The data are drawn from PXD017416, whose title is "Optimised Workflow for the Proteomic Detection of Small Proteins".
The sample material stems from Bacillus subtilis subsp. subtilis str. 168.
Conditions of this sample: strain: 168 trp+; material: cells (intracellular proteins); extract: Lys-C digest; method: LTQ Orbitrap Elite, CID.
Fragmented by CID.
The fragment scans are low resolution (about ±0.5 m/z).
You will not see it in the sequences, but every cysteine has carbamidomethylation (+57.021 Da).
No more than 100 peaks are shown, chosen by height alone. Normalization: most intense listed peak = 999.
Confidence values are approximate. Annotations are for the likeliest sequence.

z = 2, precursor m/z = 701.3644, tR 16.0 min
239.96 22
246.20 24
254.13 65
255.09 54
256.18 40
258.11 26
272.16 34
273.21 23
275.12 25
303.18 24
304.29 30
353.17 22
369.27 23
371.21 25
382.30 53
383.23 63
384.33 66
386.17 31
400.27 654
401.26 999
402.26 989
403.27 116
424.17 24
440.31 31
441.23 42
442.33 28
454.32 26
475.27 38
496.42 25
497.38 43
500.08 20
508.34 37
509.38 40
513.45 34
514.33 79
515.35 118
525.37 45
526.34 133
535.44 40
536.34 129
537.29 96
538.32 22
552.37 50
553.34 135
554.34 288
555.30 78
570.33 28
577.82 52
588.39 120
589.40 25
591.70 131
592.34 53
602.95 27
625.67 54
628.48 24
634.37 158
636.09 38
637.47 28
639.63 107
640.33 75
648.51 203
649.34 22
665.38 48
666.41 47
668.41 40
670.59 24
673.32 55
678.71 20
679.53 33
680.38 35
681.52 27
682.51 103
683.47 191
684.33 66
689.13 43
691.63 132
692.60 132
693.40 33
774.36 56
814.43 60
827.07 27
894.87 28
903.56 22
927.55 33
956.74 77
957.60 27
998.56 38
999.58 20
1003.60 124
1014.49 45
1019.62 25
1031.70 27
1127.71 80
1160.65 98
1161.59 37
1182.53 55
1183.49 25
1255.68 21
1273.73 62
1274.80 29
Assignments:
275.12 → y2 +QK
475.27 → y4 +AE
588.39 → y5 +L
903.56 → y8 +EAD
1031.70 → y9 +Q
1160.65 → y10 +E
1273.73 → y11 +I
371.21 → b3 +KIE
814.43 → b7
927.55 → b8 +L
998.56 → b9 +A
1127.71 → b10 +E
682.51 → b6-17
692.60 → precursor-18^2+
589.40 → y5 isotope
999.58 → b9 isotope
1161.59 → y10 isotope
1274.80 → y11 isotope
Candidate: KIEQEADLAEQK
Match confidence: fairly high
Chemical formula: C59H100N16O23; Calculated monoisotopic mass: 1400.7147 Da; Mass error: -0.3 ppm; Cleavages seen: 8 of 11; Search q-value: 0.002; Protein: Xanthine permease (pbuX, P42086); Residues: 424-435; Neutral mass: 1400.714 Da; Residues the ladder does not order: E5-D7, Q11-K12